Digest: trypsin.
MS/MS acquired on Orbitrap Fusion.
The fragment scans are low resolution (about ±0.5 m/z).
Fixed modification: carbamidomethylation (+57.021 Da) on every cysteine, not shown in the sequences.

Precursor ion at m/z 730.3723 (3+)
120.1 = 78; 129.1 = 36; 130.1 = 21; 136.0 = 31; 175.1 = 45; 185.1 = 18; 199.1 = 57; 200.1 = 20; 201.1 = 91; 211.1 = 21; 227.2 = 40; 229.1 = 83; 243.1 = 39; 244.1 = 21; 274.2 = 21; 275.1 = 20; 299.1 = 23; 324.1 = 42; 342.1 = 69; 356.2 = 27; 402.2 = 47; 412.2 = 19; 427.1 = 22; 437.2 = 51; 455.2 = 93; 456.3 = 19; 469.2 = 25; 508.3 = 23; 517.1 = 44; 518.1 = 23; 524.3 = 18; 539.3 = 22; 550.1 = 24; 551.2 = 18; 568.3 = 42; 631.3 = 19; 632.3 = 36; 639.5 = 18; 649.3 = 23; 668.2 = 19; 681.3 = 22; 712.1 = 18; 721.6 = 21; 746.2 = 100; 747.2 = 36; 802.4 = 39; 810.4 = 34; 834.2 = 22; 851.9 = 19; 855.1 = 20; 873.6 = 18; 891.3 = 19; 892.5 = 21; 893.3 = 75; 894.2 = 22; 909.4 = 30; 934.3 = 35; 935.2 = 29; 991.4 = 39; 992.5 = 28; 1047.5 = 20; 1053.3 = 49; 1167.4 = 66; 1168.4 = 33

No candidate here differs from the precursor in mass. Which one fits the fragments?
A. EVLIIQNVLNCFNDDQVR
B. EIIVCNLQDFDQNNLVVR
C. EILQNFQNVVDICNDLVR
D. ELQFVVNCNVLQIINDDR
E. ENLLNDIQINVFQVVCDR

A

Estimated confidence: almost certain, 99%
Peaks accounted for:
| m/z | ion |
|---|---|
| 120.1 | immonium F |
| 175.1 | y1 |
| 201.1 | a2 |
| 229.1 | b2 |
| 274.2 | y2 |
| 324.1 | b3-18 |
| 342.1 | b3 |
| 402.2 | y3 |
| 437.2 | b4-18 |
| 455.2 | b4 |
| 456.3 | b4 13C |
| 517.1 | y4 |
| 568.3 | b5 |
| 632.3 | y5 |
| 649.3 | b11^2 |
| 681.3 | y11-18^2 |
| 746.2 | y6 |
| 810.4 | b7 |
| 893.3 | y7 |
| 894.2 | y7 13C |
| 909.4 | b8 |
| 1053.3 | y8 |
| 1167.4 | y9 |
| 1168.4 | y9 13C |